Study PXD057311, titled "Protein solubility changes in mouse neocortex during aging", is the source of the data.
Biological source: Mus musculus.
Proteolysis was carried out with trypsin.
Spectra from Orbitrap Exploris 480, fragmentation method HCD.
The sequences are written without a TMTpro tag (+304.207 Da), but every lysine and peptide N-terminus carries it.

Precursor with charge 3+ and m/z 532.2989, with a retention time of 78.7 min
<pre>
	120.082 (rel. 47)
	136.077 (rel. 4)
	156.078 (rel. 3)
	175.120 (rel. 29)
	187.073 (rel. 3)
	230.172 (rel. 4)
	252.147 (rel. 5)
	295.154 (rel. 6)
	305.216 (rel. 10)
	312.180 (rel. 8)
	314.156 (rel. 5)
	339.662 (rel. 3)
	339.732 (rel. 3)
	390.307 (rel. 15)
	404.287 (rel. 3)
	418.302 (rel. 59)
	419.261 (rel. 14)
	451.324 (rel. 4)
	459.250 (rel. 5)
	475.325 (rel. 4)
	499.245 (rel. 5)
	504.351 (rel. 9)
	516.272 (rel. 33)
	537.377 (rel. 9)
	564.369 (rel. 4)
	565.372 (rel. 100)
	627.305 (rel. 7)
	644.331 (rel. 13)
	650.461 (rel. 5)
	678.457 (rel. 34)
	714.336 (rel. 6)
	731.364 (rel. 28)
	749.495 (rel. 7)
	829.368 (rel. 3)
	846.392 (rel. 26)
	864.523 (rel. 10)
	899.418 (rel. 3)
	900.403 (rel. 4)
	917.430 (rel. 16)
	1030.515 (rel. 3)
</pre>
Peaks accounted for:
b2	565.372
b1	418.302
imm. F	120.082
b3	678.457
y4	516.272
y1	175.120
y6	731.364
y7	846.392
y8	917.430
a1	390.307
y5	644.331
cleaved tag	305.216
b5	864.523
a2	537.377
y2	312.180
y5-NH3	627.305
b4	749.495
y2-NH3	295.154
y6-NH3	714.336
y4-NH3	499.245
y3	459.250
a3	650.461
y5-NH3^2+	314.156
y8-NH3	900.403
y7-NH3	829.368
y9	1030.515
int AD	187.073
y8-H2O	899.418
Rank 1: IFLADSQGFHR - 99%
Molecular formula: C67[13C]7H112N18[15N]2O19; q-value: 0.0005; Protein's organism: Mus musculus; Measured neutral mass: 1593.875 Da; Order not shown by the fragments: none